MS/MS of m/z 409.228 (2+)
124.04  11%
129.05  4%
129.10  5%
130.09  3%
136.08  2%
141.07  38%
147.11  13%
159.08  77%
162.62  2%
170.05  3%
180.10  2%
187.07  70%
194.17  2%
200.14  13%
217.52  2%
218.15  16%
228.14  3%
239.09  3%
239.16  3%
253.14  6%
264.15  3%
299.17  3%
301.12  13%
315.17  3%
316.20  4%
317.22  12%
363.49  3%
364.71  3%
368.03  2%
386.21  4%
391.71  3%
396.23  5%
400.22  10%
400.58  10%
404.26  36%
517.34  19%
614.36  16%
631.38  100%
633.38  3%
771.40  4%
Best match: GENLSVAK (very high, 99%)
Modifications: none | Formula: C34H60N10O13 | Theoretical neutral mass: 816.4341 Da | Intensity explained: 77% | Protein match: 26S proteasome non-ATPase regulatory subunit 5 (PSMD5, Q16401) | Order taken from the database: G1-E2
Ions assigned:
* 129.10 = y1-H2O
* 130.09 = y1-NH3
* 147.11 = y1
* 159.08 = a2
* 187.07 = b2
* 200.14 = y2-H2O
* 218.15 = y2
* 228.14 = internal NL
* 301.12 = b3
* 315.17 = internal NLS
* 316.20 = y6 2+
* 317.22 = y3
* 400.22 = precursor-H2O 2+
* 404.26 = y4
* 517.34 = y5
* 614.36 = y6-NH3
* 631.38 = y6

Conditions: Origin (species): Homo sapiens. The spectra were recorded with HCD fragmentation.